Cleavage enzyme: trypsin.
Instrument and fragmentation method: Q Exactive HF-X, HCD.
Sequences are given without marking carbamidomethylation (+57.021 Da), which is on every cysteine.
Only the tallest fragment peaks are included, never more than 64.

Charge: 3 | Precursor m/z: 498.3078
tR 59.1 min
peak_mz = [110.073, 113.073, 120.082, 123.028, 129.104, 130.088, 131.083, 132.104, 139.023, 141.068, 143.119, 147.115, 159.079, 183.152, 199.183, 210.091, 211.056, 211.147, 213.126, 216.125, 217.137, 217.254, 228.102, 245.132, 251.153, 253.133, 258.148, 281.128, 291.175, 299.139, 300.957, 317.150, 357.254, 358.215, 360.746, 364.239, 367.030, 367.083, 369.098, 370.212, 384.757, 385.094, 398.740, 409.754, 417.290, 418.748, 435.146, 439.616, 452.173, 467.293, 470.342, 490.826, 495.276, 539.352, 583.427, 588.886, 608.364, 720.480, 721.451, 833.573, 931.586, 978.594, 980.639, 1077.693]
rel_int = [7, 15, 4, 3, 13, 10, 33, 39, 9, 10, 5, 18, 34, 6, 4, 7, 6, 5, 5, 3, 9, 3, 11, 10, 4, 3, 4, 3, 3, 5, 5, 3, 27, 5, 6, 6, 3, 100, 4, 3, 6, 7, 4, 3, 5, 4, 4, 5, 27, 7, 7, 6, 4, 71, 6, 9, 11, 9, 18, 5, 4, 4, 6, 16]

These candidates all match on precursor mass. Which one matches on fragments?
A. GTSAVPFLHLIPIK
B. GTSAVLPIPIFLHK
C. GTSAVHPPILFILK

Answer: A
Per candidate, the matched b and y ions number 15 for A, 6 for B and 6 for C.

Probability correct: 0.99
Marked peaks: 110.073 is immonium H; 120.082 is immonium F; 129.104 is y1-H2O; 130.088 is y1-NH3; 131.083 is a2; 141.068 is b2-H2O; 147.115 is y1; 159.079 is b2; 183.152 is internal IP-CO; 211.147 is internal IP; 217.137 is internal PF-CO; 228.102 is b3-H2O; 245.132 is internal PF; 251.153 is internal LH; 258.148 is internal SAV; 299.139 is b4-H2O; 317.150 is b4; 357.254 is y3; 358.215 is internal PFL; 360.746 is y6^2; 364.239 is internal LHL; 417.290 is y7^2; 470.342 is y4; 490.826 is y8^2; 495.276 is internal PFLH; 539.352 is y9^2; 583.427 is y5; 588.886 is y10^2; 608.364 is internal PFLHL; 720.480 is y6; 721.451 is internal PFLHLI; 833.573 is y7; 980.639 is y8; 1077.693 is y9